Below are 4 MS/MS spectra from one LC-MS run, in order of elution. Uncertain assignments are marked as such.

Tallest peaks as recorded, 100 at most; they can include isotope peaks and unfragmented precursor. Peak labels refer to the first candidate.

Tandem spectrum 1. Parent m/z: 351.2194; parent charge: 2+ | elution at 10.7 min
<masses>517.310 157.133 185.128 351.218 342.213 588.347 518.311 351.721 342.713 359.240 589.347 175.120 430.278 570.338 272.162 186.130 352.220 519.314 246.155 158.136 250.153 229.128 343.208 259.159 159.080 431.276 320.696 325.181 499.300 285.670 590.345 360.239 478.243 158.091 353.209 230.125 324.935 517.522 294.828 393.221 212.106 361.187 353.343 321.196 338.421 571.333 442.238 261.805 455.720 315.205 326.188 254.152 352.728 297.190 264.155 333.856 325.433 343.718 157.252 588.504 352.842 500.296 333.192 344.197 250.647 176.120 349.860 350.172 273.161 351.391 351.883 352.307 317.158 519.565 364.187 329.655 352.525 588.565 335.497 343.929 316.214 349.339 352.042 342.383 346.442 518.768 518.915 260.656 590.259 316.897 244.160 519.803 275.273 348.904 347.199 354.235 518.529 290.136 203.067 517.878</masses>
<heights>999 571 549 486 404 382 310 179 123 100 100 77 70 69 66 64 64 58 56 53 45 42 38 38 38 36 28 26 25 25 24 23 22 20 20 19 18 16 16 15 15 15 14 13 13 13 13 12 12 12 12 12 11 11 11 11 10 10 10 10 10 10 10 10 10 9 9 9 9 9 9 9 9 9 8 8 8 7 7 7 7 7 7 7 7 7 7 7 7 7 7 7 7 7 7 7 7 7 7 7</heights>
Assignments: none
Peptide call: no confident match

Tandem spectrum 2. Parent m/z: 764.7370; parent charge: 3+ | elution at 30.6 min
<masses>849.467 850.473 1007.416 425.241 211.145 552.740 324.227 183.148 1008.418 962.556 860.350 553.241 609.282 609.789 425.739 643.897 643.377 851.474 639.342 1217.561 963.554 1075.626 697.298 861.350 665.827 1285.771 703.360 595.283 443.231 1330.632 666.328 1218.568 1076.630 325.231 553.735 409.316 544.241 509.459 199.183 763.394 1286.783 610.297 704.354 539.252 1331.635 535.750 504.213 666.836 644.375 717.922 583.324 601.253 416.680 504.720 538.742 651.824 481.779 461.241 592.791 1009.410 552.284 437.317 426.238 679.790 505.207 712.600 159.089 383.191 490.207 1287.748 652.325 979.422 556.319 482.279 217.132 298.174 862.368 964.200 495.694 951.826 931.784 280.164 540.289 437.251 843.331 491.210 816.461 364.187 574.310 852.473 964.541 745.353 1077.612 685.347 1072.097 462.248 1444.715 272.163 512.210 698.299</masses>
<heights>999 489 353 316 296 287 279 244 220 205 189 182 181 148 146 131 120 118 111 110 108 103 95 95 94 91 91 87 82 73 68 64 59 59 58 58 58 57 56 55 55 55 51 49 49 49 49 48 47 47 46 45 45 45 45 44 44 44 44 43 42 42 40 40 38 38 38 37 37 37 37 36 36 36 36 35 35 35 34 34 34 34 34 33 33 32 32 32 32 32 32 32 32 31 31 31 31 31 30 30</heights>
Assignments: 639.342 -> y5+, 849.467 -> y7+ +PI, 425.241 -> y7++, 962.556 -> y8+ +I, 481.779 -> y8++, 1075.626 -> y9+ +L, 1285.771 -> y11+ +PL, 512.210 -> b5+, 697.298 -> b7+ +NA, 860.350 -> b8+ +Y, 1007.416 -> b9+ +F, 504.213 -> b9++, 552.740 -> b10++ +P, 1217.561 -> b11+ +L, 609.282 -> b11++, 1330.632 -> b12+ +L, 665.827 -> b12++, 843.331 -> b8-NH3+, 495.694 -> b9-NH3++, 979.422 -> a9+, 183.148 -> internal-PL-CO, 211.145 -> internal-PL, 280.164 -> internal-PIS-H2O, 298.174 -> internal-PIS, 324.227 -> internal-PLL, 364.187 -> internal-ISY, 461.241 -> internal-PISY, 703.360 -> internal-PISYLE, 325.231 -> internal-PLL 13C, 425.739 -> y7++ 13C, 426.238 -> y7++ 13C2, 482.279 -> y8++ 13C, 553.241 -> b10++ 13C, 609.789 -> b11++ 13C, 666.328 -> b12++ 13C, 666.836 -> b12++ 13C2, 698.299 -> b7+ 13C, 850.473 -> y7+ 13C, 851.474 -> y7+ 13C2, 852.473 -> y7+ 13C3, 861.350 -> b8+ 13C, 963.554 -> y8+ 13C, 1008.418 -> b9+ 13C, 1076.630 -> y9+ 13C, 1218.568 -> b11+ 13C, 1286.783 -> y11+ 13C, 1331.635 -> b12+ 13C
Peptide call: DTGHTNAYFPLLIPISYLEK
Certainty: fairly confident, 90%
Alternatives: n/a
Elemental formula: C108H162N24O31
Share of listed intensity explained: 73%
Bond coverage: 9 of 19
Protein's organism: Akkermansia muciniphila
Order not shown by the fragments: D1-T5, N6-A7, P14-I15, S16-K20

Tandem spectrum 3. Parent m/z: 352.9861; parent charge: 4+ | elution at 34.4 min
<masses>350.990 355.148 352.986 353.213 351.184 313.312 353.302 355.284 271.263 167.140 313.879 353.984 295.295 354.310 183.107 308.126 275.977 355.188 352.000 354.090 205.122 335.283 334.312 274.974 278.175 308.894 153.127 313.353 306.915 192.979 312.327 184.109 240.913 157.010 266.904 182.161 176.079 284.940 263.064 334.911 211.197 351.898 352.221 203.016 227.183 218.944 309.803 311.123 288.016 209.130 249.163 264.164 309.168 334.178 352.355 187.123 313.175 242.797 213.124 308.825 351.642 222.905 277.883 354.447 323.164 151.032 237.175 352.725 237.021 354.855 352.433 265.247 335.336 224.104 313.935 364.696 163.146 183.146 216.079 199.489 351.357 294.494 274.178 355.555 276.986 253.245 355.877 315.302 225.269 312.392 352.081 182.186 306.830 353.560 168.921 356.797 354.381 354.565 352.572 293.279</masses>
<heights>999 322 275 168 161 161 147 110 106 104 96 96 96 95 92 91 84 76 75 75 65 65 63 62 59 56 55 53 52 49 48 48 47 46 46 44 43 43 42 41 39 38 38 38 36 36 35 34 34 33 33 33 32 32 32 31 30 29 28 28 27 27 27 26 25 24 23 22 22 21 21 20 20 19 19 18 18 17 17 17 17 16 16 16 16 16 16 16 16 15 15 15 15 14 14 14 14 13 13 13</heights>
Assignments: none
Peptide call: unidentified

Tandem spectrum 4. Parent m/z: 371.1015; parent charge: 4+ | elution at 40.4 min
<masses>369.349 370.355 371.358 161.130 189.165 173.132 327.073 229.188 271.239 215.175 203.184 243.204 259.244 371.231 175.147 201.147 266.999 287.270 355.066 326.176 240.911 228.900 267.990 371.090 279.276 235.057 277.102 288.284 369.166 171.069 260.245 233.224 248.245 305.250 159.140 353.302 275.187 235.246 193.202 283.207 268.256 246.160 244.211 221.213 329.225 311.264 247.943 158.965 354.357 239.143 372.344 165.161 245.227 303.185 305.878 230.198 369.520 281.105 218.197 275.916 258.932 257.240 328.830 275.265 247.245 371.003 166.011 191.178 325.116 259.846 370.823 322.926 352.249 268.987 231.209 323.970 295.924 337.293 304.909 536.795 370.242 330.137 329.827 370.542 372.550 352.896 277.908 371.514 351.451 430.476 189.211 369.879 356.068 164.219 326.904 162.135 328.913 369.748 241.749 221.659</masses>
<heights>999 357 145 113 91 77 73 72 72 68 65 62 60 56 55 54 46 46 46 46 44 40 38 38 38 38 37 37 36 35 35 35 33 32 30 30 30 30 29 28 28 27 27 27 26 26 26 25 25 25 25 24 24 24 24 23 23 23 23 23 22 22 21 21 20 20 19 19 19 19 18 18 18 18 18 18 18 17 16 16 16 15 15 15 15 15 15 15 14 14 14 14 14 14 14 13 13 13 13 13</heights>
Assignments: none
Peptide call: no reliable match

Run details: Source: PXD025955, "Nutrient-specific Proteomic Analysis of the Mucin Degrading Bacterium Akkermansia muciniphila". Organism of origin: Akkermansia muciniphila ATCC BAA-835. Whole-cell proteins separated by SDS-PAGE, in-gel reduced, alkylated and trypsin digested; nano-LC-MS/MS on nanoACQUITY UPLC with LTQ Orbitrap XL or Eksigent nanoLC-2D with LTQ XL. Digestion was done with trypsin.